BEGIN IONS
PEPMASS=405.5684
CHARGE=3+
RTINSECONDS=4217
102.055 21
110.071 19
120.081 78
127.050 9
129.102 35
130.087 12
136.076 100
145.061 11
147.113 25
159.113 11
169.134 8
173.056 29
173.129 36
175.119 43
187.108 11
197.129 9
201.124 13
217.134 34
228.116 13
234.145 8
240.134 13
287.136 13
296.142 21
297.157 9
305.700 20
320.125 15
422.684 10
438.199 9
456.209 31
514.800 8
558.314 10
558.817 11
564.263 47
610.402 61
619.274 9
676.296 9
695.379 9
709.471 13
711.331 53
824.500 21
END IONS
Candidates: {"VSGFDVPRPIK": "99%"}
Modified residues: none
Chemical formula: C56H91N15O15
Intensity explained: 34%
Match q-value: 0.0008
Neutral mass: 1213.683 Da
Order taken from the database: G3-F4, P7-I10
Explained peaks: y1 (147.113), y5 (610.402), y6 (709.471), y7 (824.500), y9^2 (514.800), y10^2 (558.314), b2 (187.108), y1-18 (129.102), y1-17 (130.087), a2 (159.113), int. GFD (320.125), F immonium (120.081), y10^2 iso1 (558.817)

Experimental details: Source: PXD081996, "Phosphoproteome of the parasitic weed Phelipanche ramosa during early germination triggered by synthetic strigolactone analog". Recorded for this sample: organism: Phelipanche ramosa; material: seeds. The protein sample was treated with trypsin for digestion. The measurements used Orbitrap Exploris 240 as the mass spectrometer and HCD for fragmentation.